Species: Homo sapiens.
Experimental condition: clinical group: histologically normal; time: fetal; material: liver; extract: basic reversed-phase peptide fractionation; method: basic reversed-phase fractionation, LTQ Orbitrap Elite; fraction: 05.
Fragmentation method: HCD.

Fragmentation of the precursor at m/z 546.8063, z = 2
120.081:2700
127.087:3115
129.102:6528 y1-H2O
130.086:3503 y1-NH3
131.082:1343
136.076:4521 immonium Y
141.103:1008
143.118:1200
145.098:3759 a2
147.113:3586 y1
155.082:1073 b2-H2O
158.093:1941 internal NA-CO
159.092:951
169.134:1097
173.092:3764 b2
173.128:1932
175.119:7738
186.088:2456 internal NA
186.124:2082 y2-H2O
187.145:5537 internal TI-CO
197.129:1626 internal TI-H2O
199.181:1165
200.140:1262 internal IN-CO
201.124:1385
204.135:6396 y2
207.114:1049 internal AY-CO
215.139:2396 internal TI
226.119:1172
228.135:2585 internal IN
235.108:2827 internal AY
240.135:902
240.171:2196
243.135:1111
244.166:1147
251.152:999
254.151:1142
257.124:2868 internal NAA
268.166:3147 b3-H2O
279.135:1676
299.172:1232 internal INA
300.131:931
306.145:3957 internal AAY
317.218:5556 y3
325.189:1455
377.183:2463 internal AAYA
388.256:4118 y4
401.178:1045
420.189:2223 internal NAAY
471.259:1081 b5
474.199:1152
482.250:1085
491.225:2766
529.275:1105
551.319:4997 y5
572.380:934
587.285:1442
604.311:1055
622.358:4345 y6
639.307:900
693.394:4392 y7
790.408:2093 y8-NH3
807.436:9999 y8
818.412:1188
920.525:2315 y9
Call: ATINAAYALGK
ID confidence: very strong
Mods: none
Elemental formula: C49H81N13O15
Calculated mass: 1091.5975 Da
Precursor error: +0.5 ppm
Bonds covered: 9 of 10
Protein: Probable imidazolonepropionase (AMDHD1, Q96NU7)